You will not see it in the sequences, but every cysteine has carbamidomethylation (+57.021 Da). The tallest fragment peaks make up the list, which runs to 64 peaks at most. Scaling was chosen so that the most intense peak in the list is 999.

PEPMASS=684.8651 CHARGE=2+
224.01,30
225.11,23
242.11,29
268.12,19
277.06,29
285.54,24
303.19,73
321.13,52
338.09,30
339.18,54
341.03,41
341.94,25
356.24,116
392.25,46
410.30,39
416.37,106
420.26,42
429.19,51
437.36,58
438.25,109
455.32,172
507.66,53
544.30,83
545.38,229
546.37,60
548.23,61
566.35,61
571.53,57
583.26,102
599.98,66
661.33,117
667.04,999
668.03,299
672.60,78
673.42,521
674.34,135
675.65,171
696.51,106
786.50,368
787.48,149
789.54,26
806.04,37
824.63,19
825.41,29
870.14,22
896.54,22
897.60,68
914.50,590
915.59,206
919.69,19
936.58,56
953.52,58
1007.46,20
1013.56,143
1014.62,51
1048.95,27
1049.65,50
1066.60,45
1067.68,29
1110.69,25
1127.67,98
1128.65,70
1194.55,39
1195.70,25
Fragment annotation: y2 = 303.19 | y3 = 416.37 | y4 = 545.38 | y5 = 673.42 | y6 = 786.50 | y7 = 914.50 | y8 = 1013.56 | y9 = 1127.67 | y10^2+ = 599.98 | b2 = 242.11 | b3 = 356.24 | b4 = 455.32 | b5 = 583.26 | b6 = 696.51 | b8 = 953.52 | b9 = 1066.60 | b10 = 1194.55 | y7-H2O = 896.54 | y7-NH3 = 897.60 | y9-NH3 = 1110.69 | b3-NH3 = 339.18 | b4-H2O = 437.36 | b4-NH3 = 438.25 | b5-NH3 = 566.35 | b8-NH3 = 936.58 | b9-NH3 = 1049.65 | y4 13C = 546.37 | y5 13C = 674.34 | y6 13C = 787.48 | y7 13C = 915.59 | y8 13C = 1014.62 | b9 13C = 1067.68 | y9 13C = 1128.65 | b10 13C = 1195.70
Peptide: [Acetyl]-QANVQIQEIQR
Posterior probability: 55%
Measured neutral mass: 1367.716 Da

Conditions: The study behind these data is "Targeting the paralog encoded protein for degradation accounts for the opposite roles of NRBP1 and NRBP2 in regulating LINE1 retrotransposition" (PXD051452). Organism: Homo sapiens. Digestion enzyme: trypsin. The fragment scans are low resolution (about ±0.5 m/z).